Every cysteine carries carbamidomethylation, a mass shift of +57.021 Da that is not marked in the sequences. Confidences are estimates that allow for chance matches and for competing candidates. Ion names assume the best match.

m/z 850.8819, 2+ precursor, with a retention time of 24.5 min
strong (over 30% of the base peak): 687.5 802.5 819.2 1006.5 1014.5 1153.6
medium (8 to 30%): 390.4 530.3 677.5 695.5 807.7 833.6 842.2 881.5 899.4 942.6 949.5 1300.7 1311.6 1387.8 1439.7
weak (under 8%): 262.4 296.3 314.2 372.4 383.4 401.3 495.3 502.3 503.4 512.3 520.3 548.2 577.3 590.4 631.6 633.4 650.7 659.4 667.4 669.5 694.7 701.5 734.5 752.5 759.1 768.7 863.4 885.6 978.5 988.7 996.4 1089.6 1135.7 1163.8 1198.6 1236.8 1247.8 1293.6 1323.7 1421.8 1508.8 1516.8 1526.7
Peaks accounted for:
* 262.4 = y2 +SR
* 390.4 = y3 +Q
* 503.4 = y4 +L
* 590.4 = y5 +S
* 687.5 = y6 +P
* 802.5 = y7 +D
* 949.5 = y8 +M(+15.99)
* 1006.5 = y9 +G
* 1153.6 = y10 +F
* 577.3 = y10 2+
* 1300.7 = y11 +F
* 1387.8 = y12 +S
* 1516.8 = y13 +E
* 759.1 = y13 2+
* 807.7 = y14 2+ +P
* 314.2 = b3 +SPE
* 401.3 = b4 +S
* 548.2 = b5 +F
* 695.5 = b6 +F
* 752.5 = b7 +G
* 899.4 = b8 +M(+15.99)
* 1014.5 = b9 +D
* 1198.6 = b11 +PS
* 1311.6 = b12 +L
* 1439.7 = b13 +Q
* 1526.7 = b14 +S
* 669.5 = y6-H2O
* 1135.7 = y10-H2O
* 296.3 = b3-H2O
* 530.3 = b5-H2O
* 677.5 = b6-H2O
* 734.5 = b7-H2O
* 881.5 = b8-H2O
* 996.4 = b9-H2O
* 1293.6 = b12-H2O
* 1421.8 = b13-H2O
* 1508.8 = b14-H2O
* 520.3 = a5
* 667.4 = a6
* 842.2 = p-H2O 2+
ID: SPESFFGM(+15.99)DPSLQSR (99%)
Chemical formula: C73H109N19O26S
Calculated mass: 1699.7512 Da
Precursor error: -1.1 ppm
Matched intensity: 86%
Cleavages seen: 14 of 14
Precursor neutral mass: 1699.749 Da

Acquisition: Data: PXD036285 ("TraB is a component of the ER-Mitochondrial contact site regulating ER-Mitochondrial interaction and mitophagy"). This one is from Arabidopsis thaliana. Sample conditions: material: cell suspension culture; strain: PSB-D. The digestion used trypsin. MS instrument: LTQ Orbitrap Velos. MS2 resolution: low (0.5 m/z tolerance).